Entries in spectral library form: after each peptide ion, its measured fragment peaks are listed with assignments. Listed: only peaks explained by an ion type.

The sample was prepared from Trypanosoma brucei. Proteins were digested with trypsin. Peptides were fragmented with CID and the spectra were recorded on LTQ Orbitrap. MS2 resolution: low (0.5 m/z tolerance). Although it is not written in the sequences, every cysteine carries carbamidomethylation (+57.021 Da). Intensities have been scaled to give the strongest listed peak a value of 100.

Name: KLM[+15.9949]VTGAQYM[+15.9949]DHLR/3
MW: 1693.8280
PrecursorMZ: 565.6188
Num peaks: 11
288.3 42 y2
425.5 73 y3
540.3 44 y4
646.3 30 b6
687.4 70 y5
717.5 76 b7
784.0 100 y13++
845.4 28 b8
846.4 17 b8 13C
850.3 97 y6
851.4 40 y6 13C
Estimated confidence: 0.99

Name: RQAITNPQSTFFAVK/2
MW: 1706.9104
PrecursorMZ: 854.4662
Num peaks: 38
441.3 7 a4
464.3 17 y4
469.4 19 b4
552.3 8 b5-H2O
570.4 16 b5
611.4 16 y5
612.3 6 y5 13C
667.3 25 b6-NH3
684.4 100 b6
685.4 25 b6 13C
696.5 64 b12++
712.5 9 y13++ or y6
732.1 58 b13++
763.3 12 b7-H2O
781.5 17 b7 or b14++
799.5 12 y7
909.5 51 b8
910.5 24 b8 13C
996.5 14 b9
997.3 9 b9 13C
1024.6 38 y9
1025.4 19 y9 13C
1069.6 6 a10
1079.5 20 b10-H2O
1097.5 24 b10
1098.6 14 b10 13C
1138.5 12 y10
1216.6 15 a11
1227.7 9 b11-NH3
1244.6 49 b11
1245.7 20 b11 13C
1391.7 36 b12
1392.7 24 b12 13C
1445.7 6 b13-NH3
1462.6 52 b13
1463.7 40 b13 13C
1561.8 38 b14
1562.7 45 b14 13C
Estimated confidence: 0.99

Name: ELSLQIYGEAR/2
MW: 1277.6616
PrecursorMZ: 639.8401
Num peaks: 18
246.2 17 y2
375.3 3 y3
432.2 56 y4
433.2 3 y4 13C
518.8 10 y9++
553.2 20 b5-H2O
571.4 6 b5
595.3 100 y5
596.4 13 y5 13C
666.3 52 b6-H2O
667.3 11 b6-H2O 13C
684.3 9 b6
708.4 65 y6
709.3 14 y6 13C
836.4 49 y7
837.5 11 y7 13C
1033.4 7 b9
1036.6 25 y9
Estimated confidence: 0.99